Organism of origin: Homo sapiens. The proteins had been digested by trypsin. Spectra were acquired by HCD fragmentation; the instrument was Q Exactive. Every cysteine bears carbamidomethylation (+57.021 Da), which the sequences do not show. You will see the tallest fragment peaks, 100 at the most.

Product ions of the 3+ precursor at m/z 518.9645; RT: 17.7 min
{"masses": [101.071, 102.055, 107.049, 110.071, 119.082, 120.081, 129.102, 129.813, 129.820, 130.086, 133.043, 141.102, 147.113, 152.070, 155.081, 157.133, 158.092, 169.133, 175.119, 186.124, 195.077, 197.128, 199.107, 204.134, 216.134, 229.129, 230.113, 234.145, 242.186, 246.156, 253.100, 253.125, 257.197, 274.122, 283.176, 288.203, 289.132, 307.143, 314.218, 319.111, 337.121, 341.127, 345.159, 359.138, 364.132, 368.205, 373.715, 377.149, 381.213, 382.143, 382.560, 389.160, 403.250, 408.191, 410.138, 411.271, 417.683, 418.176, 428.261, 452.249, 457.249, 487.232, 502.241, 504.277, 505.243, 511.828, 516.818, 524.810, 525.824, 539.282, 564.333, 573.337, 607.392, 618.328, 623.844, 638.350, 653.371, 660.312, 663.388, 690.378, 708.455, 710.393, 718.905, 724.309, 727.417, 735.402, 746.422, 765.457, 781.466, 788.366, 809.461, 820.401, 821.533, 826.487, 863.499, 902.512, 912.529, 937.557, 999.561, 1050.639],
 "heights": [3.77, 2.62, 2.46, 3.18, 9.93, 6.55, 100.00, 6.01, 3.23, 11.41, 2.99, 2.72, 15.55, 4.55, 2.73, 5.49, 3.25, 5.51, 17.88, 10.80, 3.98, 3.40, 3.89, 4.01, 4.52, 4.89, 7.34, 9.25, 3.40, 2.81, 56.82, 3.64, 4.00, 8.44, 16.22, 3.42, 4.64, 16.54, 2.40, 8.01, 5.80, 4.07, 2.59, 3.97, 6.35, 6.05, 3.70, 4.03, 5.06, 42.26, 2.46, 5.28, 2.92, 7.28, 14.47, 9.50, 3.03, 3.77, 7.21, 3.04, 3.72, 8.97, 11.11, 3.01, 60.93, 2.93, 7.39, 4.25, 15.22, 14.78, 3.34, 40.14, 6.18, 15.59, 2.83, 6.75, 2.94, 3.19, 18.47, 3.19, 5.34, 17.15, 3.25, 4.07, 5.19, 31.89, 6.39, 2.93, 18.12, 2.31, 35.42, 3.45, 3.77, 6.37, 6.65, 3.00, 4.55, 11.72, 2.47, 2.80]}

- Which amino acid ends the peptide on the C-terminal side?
  Lysine, K.

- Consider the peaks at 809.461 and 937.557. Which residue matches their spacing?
  The two peaks differ by 128.096; this matches lysine (K), residue mass 128.095.

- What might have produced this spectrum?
  TQARPVGVKIPTCK 99%

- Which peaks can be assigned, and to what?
  147.113 is y1, 307.143 is y2, 408.191 is y3, 505.243 is y4, 253.125 is y4²⁺, 618.328 is y5, 746.422 is y6, 373.715 is y6²⁺, 902.512 is y8, 663.388 is y12²⁺, 727.417 is y13²⁺, 230.113 is b2, 457.249 is b4, 229.129 is b4²⁺, 653.371 is b6, 710.393 is b7, 809.461 is b8, 937.557 is b9, 1050.639 is b10, 525.824 is b10²⁺, 129.102 is y1-H2O, 130.086 is y1-NH3, 289.132 is y2-H2O, 487.232 is y4-H2O, 718.905 is y13-NH3²⁺, 516.818 is b10-H2O²⁺, 781.466 is a8, 341.127 is int. PTC-H2O, 359.138 is int. PTC, 101.071 is imm Q, 133.043 is imm C(cam)

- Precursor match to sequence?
  Referenced to the computed m/z of 518.9643, the error is +0.3 ppm.

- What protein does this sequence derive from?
  Activator of 90 kDa heat shock protein ATPase homolog 1 (AHSA1, O95433), residues 195 to 208.

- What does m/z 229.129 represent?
  The ion observed at m/z 229.129 is b4²⁺. It represents the first 4 residues (TQAR), charge 2+.